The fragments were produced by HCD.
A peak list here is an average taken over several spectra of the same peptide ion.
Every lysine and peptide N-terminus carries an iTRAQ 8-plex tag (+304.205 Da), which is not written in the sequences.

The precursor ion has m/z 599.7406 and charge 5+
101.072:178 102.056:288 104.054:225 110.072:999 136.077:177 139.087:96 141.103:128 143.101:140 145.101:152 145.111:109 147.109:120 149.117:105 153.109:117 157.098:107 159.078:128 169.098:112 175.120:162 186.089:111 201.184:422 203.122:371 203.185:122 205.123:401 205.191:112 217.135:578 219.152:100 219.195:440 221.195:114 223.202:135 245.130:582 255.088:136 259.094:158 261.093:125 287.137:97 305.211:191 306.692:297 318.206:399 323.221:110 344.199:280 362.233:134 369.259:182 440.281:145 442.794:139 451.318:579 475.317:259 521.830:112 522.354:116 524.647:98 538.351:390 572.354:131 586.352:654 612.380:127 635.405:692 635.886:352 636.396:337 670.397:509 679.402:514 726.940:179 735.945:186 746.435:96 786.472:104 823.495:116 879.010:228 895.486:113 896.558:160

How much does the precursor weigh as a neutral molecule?
Applying (m/z − 1.00728) × 5 yields 2993.667 Da.

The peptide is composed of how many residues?
Residues: 19.

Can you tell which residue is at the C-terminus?
K, lysine.

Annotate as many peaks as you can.
451.318 (y1) | 538.351 (y2) | 635.405 (y3) | 318.206 (y3^2) | 895.486 (y5) | 369.259 (b1^2) | 442.794 (b2^2) | 521.830 (b4^2) | 586.352 (b5^2) | 635.886 (b6^2) | 679.402 (b7^2) | 735.945 (b8^2) | 786.472 (b9^2) | 879.010 (b11^2) | 746.435 (y4-18) | 670.397 (b7-18^2) | 726.940 (b8-18^2) | 287.137 (internal TGQ) | 344.199 (internal PFV) | 101.072 (imm. Q) | 102.056 (imm. E) | 104.054 (imm. M) | 305.211 (cleaved tag) | 636.396 (b6^2 M+1)

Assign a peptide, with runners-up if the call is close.
KFTGEVSLTGQPFVMEPSK
How sure: 99%
Runners-up: none in contention

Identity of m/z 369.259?
Peak m/z 369.259 -> b1^2: the first residue (K), charge 2+.